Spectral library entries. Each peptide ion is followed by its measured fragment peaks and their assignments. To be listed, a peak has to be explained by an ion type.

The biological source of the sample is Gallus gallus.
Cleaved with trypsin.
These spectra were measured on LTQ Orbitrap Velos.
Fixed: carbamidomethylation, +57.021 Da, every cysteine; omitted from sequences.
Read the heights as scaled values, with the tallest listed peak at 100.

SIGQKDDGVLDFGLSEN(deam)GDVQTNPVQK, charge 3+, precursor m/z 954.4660
<pre>
m/z:101.072 | int:22 | assignment:imm Q
m/z:102.055 | int:13 | assignment:imm E
m/z:120.081 | int:76 | assignment:imm F
m/z:129.102 | int:63 | assignment:y1-H2O+
m/z:130.086 | int:14 | assignment:y1-NH3+
m/z:143.118 | int:13 | assignment:internal IG-CO
m/z:147.113 | int:30 | assignment:y1+
m/z:171.112 | int:9 | assignment:internal IG
m/z:173.129 | int:62 | assignment:a2+
m/z:201.124 | int:32 | assignment:b2+
m/z:217.081 | int:8 | assignment:internal SE
m/z:228.134 | int:16 | assignment:internal VQ
m/z:229.118 | int:9 | assignment:internal LD
m/z:240.134 | int:9 | assignment:b3-H2O+
m/z:257.161 | int:10 | assignment:y2-H2O+
m/z:258.143 | int:26 | assignment:b3+
m/z:275.172 | int:31 | assignment:y2+
m/z:320.123 | int:12 | assignment:internal DFG
m/z:325.187 | int:7 | assignment:internal PVQ
m/z:429.212 | int:7 | assignment:internal GQKD
m/z:471.293 | int:100 | assignment:y4+
m/z:564.778 | int:21 | assignment:b11++
m/z:585.340 | int:26 | assignment:y5+
m/z:686.383 | int:32 | assignment:y6+
m/z:785.376 | int:10 | assignment:y15-NH3++
m/z:814.442 | int:27 | assignment:y7+
m/z:900.441 | int:52 | assignment:b9+
m/z:913.501 | int:26 | assignment:y8+
m/z:1013.528 | int:20 | assignment:b10+
m/z:1028.524 | int:11 | assignment:y9+
m/z:1085.561 | int:26 | assignment:y10+
m/z:1128.552 | int:66 | assignment:b11+
m/z:1200.587 | int:86 | assignment:y11+
m/z:1275.607 | int:24 | assignment:b12+
m/z:1329.637 | int:19 | assignment:y12+
m/z:1332.637 | int:40 | assignment:b13+
m/z:1416.665 | int:68 | assignment:y13+
m/z:1445.730 | int:14 | assignment:b14+
</pre>
Chance of being right: 0.99